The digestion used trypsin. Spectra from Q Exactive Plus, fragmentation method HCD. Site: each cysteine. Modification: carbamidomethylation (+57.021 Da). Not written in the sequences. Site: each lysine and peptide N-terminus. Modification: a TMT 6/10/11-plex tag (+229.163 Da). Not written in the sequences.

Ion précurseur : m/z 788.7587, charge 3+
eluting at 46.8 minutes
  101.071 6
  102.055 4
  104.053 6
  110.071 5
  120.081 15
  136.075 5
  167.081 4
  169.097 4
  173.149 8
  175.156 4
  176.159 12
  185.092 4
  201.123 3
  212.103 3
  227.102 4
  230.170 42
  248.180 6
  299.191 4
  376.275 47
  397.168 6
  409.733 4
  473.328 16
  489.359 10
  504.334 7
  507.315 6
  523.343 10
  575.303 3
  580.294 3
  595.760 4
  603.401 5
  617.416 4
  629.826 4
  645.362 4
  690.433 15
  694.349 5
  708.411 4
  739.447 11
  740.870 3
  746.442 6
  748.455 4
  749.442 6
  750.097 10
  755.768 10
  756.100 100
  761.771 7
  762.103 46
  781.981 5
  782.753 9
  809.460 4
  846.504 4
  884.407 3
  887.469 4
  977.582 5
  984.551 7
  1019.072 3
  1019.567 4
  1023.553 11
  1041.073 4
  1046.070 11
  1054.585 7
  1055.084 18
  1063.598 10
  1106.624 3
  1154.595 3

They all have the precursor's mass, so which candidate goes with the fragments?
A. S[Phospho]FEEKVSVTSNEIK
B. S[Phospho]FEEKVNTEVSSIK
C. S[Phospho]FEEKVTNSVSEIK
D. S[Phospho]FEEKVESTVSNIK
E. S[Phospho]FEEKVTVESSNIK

Candidate D: S[Phospho]FEEKVESTVSNIK. Number of matched b and y ions: 9 for A, 9 for B, 9 for C, 13 for D and 11 for E.

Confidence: near certain, 99%
Peak annotations: y_1 376.28; y_2 489.36; y_3 603.40; y_4 690.43; y_7 977.58; y_8 1106.62; y_10^2 781.98; y_11^2 846.50; y_13^2 984.55; b_1 397.17; b_5^2 580.29; b_6^2 629.83; b_7^2 694.35; b_3-98 575.30; b_7-98^2 645.36; prec-98^3 756.10; prec-18^3 782.75; internal-TV 201.12; immonium E 102.06; immonium F 120.08; cleaved tag 230.17